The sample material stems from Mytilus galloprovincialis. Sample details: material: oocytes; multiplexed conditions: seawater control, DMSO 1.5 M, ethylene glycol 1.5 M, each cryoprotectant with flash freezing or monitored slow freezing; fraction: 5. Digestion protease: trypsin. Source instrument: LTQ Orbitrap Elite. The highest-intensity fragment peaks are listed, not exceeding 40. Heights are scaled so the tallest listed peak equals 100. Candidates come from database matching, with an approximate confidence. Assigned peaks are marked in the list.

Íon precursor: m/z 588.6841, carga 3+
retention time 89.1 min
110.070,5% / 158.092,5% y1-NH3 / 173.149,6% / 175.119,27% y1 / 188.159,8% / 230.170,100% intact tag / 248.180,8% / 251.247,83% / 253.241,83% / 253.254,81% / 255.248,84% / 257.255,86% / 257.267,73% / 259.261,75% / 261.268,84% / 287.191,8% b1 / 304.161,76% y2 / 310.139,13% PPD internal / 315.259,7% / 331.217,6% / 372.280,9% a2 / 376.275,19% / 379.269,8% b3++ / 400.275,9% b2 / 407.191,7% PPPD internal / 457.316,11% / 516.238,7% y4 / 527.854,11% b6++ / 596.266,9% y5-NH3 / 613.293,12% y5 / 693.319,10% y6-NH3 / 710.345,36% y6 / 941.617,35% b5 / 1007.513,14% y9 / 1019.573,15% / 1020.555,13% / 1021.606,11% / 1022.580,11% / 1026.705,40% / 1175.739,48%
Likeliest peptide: [TMT6plex]-GIK[TMT6plex]PSIPPPDER
Est. probability: 99%
Alternatives: none found
Chemical formula: C74[13C]8H136N18[15N]2O22
Monoisotopic mass: 1763.0347 Da
Precursor error: -2.4 ppm
Share of listed intensity explained: 32%
Cleavages seen: 9 of 11
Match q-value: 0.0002
Source protein: Coiled-coil-helix-coiled-coil-helix domain-containing protein 7 (MGAL_10B065794, A0A8B6EIN7)
Position in protein: 105-116